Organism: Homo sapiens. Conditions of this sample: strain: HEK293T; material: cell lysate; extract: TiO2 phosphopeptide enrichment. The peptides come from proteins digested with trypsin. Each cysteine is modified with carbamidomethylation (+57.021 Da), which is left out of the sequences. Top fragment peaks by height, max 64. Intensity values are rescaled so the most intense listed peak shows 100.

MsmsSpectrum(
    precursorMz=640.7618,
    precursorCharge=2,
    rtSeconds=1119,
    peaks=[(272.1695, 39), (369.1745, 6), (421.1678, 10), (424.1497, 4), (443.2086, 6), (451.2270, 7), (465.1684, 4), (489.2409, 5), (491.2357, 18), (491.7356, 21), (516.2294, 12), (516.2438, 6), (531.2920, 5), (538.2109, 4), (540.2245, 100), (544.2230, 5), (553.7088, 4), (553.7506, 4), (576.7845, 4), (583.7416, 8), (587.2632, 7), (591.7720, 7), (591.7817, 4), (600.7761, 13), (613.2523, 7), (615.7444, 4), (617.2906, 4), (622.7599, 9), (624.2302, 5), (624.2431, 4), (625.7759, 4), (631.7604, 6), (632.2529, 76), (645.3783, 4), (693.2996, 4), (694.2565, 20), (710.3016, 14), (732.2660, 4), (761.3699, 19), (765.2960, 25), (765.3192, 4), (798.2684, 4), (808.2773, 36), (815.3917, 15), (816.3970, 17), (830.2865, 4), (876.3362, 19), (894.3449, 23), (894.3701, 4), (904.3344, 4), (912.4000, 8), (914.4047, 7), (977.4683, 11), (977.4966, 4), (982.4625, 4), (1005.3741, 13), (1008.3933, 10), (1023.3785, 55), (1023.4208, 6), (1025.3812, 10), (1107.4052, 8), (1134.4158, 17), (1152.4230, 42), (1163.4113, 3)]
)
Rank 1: KEEEAY(+79.97)FER (prob. 99%)
Mods: phosphorylation on Y6; Theoretical neutral mass: 1279.5122 Da; Bond coverage: 7 of 8; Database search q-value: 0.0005; Protein match: Pre-mRNA-splicing factor 18 (PRPF18, Q99633); Species: Homo sapiens; Observed mass: 1279.509 Da
Peak assignments: 632.2529 (precursor-NH3(2+)), 1023.3785 (y7), 1152.4230 (y8), 765.2960 (y5), 894.3449 (y6), 694.2565 (y4), 876.3362 (y6-H2O), 1134.4158 (y8-H2O), 1005.3741 (y7-H2O), 516.2294 (b4), 591.7720 (precursor-H3PO4(2+)), 587.2632 (b5), 451.2270 (y3), 369.1745 (b3-H2O), 631.7604 (precursor-H2O(2+)), 830.2865 (b6), 553.7088 (b8(2+))